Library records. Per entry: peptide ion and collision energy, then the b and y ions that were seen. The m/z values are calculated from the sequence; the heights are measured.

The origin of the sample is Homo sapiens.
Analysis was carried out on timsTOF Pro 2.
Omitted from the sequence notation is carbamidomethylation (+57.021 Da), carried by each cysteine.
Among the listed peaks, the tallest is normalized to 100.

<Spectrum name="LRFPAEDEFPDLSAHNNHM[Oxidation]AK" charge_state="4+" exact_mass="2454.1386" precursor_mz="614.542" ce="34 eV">
<MZ>270.192 415.214 417.261 434.198 469.717 479.735 502.244 513.233 553.269 585.351 616.287 627.288 675.815 714.393 730.330 759.367 829.420 867.389 938.426 958.463 1025.458 1105.531 1138.542</MZ>
<rel>71 67 66 95 67 63 56 63 45 73 44 79 100 88 41 50 54 46 44 56 54 40 55</rel>
<annotation>"b2" "b7++" "b3" "y7++" "y8++" "b8++" "y4" "y9++" "b9++" "b5" "y5" "y11++" "y12++" "b6" "y6" "b13++" "b7" "y7" "y8" "b8" "y9" "b9" "y10"</annotation>
</Spectrum>

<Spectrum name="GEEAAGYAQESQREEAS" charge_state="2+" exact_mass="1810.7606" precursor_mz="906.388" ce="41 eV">
<MZ>306.130 435.172 515.210 591.273 678.273 749.310 806.364 877.369 935.406 1006.411 1093.443 1134.502 1354.587 1425.624</MZ>
<rel>100 20 17 55 65 46 13 24 5 45 23 24 16 30</rel>
<annotation>"y3" "y4" "b6" "y5" "b7" "b8" "y7" "b9" "y8" "b10" "b11" "y10" "y12" "y13"</annotation>
</Spectrum>

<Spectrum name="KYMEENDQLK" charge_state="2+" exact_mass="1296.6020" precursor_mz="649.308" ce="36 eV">
<MZ>292.166 552.249 617.325 681.291 795.334 875.411 910.361 1006.451 1038.420 1151.504 1169.514</MZ>
<rel>71 62 81 63 57 100 58 69 65 92 69</rel>
<annotation>"b2" "b4" "y5" "b5" "b6" "y7" "b7" "y8" "b8" "b9" "y9"</annotation>
</Spectrum>